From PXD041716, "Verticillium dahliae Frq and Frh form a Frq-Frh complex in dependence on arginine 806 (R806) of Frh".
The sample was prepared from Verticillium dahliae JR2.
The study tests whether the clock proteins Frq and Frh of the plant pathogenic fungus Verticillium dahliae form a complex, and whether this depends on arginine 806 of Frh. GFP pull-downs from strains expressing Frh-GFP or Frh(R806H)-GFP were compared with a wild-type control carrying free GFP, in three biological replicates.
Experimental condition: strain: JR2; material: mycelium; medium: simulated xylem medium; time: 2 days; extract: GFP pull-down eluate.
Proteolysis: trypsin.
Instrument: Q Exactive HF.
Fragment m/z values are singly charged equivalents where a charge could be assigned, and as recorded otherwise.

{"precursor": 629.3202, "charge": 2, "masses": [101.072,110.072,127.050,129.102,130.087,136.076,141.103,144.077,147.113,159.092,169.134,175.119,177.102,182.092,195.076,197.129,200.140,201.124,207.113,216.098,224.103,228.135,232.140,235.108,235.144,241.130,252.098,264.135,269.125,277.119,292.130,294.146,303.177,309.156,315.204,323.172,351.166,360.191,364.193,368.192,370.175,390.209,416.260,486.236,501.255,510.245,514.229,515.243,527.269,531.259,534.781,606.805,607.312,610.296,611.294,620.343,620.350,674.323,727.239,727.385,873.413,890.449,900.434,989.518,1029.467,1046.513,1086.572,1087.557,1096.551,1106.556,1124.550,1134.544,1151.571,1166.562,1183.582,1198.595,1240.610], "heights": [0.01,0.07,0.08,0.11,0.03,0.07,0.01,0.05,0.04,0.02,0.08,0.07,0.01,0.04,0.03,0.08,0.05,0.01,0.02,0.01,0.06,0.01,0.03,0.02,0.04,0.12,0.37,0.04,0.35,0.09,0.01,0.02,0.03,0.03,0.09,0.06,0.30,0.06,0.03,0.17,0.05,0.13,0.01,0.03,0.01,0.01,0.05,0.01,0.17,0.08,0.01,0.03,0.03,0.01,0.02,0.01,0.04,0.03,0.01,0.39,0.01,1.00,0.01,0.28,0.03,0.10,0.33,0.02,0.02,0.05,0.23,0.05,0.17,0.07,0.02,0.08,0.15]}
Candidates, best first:
- (+57.02)-NPVYVTHSAGR (0.80)
Interpreted peaks: {"890.449": "y8+", "727.385": "y7+", "252.098": "b2-NH3+", "269.125": "b2+", "1086.572": "y10+", "351.166": "b3-NH3+", "989.518": "y9+", "368.192": "b3+", "527.269": "y5+", "390.209": "y4+", "241.130": "a2+", "197.129": "int(PV)", "531.259": "b4+", "169.134": "int(PV-CO)", "136.076": "Y immonium", "175.119": "y1+", "110.072": "H immonium", "360.191": "int(PVY)", "514.229": "b4-NH3+", "144.077": "a1+", "264.135": "y5++", "303.177": "y3+", "232.140": "y2+", "364.193": "y7++", "611.294": "y6-NH3+", "510.245": "y5-NH3+", "201.124": "int(VT)", "216.098": "int(SAG)", "534.781": "y10-H2O++"}